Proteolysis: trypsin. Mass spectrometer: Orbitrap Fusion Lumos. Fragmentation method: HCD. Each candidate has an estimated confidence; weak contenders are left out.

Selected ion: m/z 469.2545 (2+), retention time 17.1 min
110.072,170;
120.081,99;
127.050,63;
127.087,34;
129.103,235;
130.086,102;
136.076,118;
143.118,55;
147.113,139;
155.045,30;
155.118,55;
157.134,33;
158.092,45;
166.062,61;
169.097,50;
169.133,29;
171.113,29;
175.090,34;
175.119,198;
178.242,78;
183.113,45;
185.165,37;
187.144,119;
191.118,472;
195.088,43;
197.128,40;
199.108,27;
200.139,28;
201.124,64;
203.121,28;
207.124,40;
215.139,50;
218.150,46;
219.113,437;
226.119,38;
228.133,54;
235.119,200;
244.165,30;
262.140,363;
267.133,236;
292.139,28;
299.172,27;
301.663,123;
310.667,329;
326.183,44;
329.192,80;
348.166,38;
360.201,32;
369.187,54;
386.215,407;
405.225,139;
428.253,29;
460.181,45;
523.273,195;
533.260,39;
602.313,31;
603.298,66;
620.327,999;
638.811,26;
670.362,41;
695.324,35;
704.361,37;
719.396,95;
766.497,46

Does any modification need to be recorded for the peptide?
No modification to report.

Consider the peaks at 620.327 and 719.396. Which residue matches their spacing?
The distance between the peaks is 99.069, which fits the residue mass of valine (V), 99.068.

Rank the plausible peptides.
1) AFVPHGPGR - near certain, 99%

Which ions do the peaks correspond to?
110.072,immonium H
120.081,immonium F
158.092,y1-NH3
169.133,VP-CO internal
175.119,y1
191.118,a2
195.088,HG internal
197.128,VP internal
207.124,PH-CO internal
219.113,b2
235.119,PH internal
262.140,y5^2
292.139,PHG internal
310.667,y6^2
329.192,y3
360.201,y7^2
369.187,y4-NH3
386.215,y4
523.273,y5
603.298,y6-NH3
620.327,y6
719.396,y7

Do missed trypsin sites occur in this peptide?
There are none.